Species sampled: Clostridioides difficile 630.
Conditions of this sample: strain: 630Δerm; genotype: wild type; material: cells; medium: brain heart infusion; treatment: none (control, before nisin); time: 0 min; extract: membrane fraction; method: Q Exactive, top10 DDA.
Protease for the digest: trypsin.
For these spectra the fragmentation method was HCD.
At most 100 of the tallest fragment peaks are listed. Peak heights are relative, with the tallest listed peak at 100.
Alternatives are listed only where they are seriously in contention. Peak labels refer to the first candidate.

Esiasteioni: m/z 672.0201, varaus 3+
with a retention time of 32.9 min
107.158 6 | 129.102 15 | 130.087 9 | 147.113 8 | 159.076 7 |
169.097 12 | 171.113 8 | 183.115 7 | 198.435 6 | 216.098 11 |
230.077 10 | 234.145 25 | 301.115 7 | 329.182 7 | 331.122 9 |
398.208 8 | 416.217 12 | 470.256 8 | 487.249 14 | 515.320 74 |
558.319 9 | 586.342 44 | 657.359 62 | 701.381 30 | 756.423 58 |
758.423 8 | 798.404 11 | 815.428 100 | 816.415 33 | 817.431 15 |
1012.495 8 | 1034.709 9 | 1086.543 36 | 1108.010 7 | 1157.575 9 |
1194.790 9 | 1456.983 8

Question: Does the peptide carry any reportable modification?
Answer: None.

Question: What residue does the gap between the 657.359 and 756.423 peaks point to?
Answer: The difference is 99.064, which corresponds to valine (V), residue mass 99.068.

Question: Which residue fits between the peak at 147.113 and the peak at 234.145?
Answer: A gap of 87.032 fits serine (S), residue mass 87.032.

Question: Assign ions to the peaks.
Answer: 147.113 y1 +K; 234.145 y2 +S; 515.320 y5 +PAL; 701.381 y7 +DA; 815.428 y8 +N; 1157.575 y12; 487.249 b5; 657.359 b7 +VA; 329.182 b7(2+); 756.423 b8 +V; 1086.543 b12; 129.102 y1-H2O; 130.087 y1-NH3; 798.404 y8-NH3; 1012.495 b11-NH3; 159.076 internal TG; 169.097 internal AP; 171.113 internal VA; 230.077 internal ND; 301.115 internal NDA; 331.122 internal TGDG

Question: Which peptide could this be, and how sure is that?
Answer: KSGDVVAVTGDGINDAPALSK [near certain]

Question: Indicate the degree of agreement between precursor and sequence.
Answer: The theoretical value, m/z 672.0199, yields a relative error of +0.3 ppm.